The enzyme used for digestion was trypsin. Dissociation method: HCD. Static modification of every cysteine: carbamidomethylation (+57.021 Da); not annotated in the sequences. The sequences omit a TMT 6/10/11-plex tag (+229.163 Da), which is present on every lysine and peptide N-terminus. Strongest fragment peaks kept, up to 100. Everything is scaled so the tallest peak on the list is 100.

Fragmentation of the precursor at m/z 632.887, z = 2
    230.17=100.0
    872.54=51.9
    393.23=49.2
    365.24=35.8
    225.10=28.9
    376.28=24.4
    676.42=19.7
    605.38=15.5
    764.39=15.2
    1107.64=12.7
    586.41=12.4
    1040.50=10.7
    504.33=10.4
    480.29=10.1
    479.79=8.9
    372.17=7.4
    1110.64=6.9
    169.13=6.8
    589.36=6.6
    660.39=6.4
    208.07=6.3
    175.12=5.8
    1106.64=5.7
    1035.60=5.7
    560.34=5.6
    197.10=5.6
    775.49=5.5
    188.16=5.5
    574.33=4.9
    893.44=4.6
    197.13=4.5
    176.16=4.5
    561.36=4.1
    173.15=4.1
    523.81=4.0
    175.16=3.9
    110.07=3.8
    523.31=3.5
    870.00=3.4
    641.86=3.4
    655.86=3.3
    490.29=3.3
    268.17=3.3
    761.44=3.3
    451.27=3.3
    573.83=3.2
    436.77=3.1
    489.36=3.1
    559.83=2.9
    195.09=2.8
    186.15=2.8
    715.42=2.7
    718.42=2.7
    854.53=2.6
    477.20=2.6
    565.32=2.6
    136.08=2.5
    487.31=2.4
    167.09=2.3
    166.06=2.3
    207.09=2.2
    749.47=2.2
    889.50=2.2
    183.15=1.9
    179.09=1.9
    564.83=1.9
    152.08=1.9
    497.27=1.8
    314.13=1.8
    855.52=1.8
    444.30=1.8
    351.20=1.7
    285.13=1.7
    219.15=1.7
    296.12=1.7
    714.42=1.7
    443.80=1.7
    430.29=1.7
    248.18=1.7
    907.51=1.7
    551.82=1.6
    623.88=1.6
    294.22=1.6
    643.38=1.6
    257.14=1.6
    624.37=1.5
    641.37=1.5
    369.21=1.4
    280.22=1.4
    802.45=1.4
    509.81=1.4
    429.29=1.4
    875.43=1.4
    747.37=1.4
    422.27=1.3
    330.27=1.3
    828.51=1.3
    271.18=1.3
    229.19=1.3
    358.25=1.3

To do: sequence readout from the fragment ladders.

The precursor at m/z 632.887, charge 2+, has a neutral mass of 1263.759 Da.

y series, C-terminal residue first, counted from water plus a proton (19.018):
y1 376.28: +357.26 = K(+229.16)
y2 504.33: +128.05 = Q
y3 605.38: +101.05 = T
y4 676.42: +71.04 = A
y5 775.49: +99.07 = V
y6 872.54: +97.05 = P
Between the last y ion and the whole peptide (MH+): 392.23 = Y with the terminal +229.16

b series read N-terminus first; origin at a proton (1.007):
b1 393.23: +392.22 = Y with the terminal +229.16
b2 490.29: +97.06 = P
b3 589.36: +99.07 = V
b4 660.39: +71.03 = A
b5 761.44: +101.05 = T
b6 889.50: +128.06 = Q
End of the b ladder to MH+ - H2O: 357.26 = K(+229.16)

The peptide assignment is YPVATQK, for which the calculated mass is 1263.759 Da.

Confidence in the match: confident
Peak identities:
y1: 376.28
y2: 504.33
y3: 605.38
y4: 676.42
y5: 775.49
y6: 872.54
y6²⁺: 436.77
b1: 393.23
b2: 490.29
b3: 589.36
b4: 660.39
b5: 761.44
b6: 889.50
y2-NH3: 487.31
y6-H2O: 854.53
y6-NH3: 855.52
a1: 365.24
a3: 561.36
precursor-H2O²⁺: 623.88
precursor-NH3²⁺: 624.37
int. PVA: 268.17
int. PVAT: 369.21
int. PVATQ: 497.27
imm(Y): 136.08
tag ion: 230.17